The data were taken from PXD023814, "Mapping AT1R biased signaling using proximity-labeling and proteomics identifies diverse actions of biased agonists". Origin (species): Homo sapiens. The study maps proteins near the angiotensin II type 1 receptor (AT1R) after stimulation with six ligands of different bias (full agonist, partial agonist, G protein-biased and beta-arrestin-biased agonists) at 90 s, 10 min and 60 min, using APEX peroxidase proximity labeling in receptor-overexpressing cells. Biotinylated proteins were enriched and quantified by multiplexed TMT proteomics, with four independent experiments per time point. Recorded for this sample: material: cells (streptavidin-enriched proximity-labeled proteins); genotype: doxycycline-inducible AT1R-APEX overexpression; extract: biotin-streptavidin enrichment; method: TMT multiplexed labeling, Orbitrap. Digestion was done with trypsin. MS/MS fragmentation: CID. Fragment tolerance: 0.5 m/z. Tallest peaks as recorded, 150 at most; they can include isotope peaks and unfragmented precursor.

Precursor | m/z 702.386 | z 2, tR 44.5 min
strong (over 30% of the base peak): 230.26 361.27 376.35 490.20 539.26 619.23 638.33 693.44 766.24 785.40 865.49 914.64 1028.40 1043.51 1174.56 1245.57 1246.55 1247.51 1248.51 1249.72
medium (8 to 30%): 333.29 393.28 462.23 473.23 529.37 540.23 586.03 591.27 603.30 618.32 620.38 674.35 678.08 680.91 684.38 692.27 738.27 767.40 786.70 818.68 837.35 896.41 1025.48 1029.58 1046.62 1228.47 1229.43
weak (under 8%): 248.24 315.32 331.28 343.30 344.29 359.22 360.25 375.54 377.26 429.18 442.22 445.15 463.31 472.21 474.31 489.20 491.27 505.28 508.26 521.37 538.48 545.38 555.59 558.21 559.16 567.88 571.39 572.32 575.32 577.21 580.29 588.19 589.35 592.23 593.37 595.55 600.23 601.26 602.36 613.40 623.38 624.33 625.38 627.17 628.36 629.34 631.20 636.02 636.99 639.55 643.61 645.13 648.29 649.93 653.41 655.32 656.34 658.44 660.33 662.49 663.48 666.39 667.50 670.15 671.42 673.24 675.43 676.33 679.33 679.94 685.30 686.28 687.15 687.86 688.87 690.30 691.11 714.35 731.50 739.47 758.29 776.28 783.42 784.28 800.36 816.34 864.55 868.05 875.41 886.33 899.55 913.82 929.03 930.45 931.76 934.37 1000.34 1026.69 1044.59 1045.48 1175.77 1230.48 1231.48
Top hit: [TMT6plex]-MEEFVYK[TMT6plex], very strong
Calculated mass: 1402.7572 Da; Bond coverage: 6 of 6; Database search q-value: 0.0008; Protein: Adiponectin receptor protein 1 (ADIPOR1, Q96A54); Taxon: Homo sapiens; Neutral mass: 1402.757 Da
Assignments: a1 333.29, y1-NH3 359.22, b1 361.27, y1 376.35, y1+i 377.26, y4(2+) 393.28, a2 462.23, b2-H2O 472.21, b2 490.20, b2+i 491.27, y2 539.26, y2+i 540.23, a3 591.27, b3-H2O 601.26, b3 619.23, y3 638.33, prec-H2O(2+) 693.44, b4 766.24, b4+i 767.40, y4 785.40, a5 837.35, b5 865.49, y5-H2O 896.41, y5 914.64, y6-H2O 1025.48, b6 1028.40, b6+i 1029.58, y6 1043.51, y6+i 1044.59